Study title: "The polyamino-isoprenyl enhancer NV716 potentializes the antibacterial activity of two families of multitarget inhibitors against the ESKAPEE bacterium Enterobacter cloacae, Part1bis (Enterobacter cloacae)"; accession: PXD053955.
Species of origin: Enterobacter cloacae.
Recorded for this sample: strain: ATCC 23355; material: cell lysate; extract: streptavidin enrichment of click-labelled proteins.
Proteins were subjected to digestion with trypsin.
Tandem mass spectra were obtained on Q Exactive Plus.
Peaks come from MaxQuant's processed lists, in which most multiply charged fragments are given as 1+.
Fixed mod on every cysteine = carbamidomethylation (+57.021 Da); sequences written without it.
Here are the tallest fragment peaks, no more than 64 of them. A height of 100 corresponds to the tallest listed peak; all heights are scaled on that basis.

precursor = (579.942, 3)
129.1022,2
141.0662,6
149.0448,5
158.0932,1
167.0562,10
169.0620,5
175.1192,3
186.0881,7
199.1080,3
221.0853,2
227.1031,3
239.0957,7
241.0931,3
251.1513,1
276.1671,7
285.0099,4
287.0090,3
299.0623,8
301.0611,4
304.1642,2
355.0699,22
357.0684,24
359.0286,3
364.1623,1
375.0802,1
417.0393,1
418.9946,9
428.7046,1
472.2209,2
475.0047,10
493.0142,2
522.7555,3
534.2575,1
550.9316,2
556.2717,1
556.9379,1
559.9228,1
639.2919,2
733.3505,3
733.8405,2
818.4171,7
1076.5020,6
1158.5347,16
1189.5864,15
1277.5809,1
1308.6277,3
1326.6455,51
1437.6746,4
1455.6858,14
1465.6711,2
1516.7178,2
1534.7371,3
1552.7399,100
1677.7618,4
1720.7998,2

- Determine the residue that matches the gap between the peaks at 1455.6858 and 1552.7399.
  Observed 97.0541, residue mass 97.0528, matched to proline (P).

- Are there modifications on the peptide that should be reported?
  None to report.

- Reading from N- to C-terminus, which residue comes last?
  Residue: arginine (R).

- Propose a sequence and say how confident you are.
  ANPEHLEEQREETR 99%

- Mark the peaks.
  175.1192 is y1 +R; 276.1671 is y2 +T; 534.2575 is y4 +EE; 818.4171 is y6 +QR; 1076.5020 is y8 +EE; 1189.5864 is y9 +L; 1326.6455 is y10 +H; 1455.6858 is y11 +E; 1552.7399 is y12 +P; 186.0881 is b2 +AN; 1308.6277 is y10-H2O; 1437.6746 is y11-H2O; 1534.7371 is y12-H2O; 169.0620 is b2-NH3; 158.0932 is a2; 199.1080 is int(PE-CO); 227.1031 is int(PE); 251.1513 is int(HL); 364.1623 is int(PEH)

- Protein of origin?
  Regulator of ribonuclease activity B (rraB, A0A6S5K368), residues 2 to 15.

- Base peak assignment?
  Assignment for m/z 1552.7399: y12, i.e. the last 12 residues (PEHLEEQREETR), charge 1+.

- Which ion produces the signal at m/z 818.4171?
  The peak at m/z 818.4171 belongs to y6, i.e. the last 6 residues (QREETR), charge 1+.

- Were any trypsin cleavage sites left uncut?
  The peptide has 1, after R10.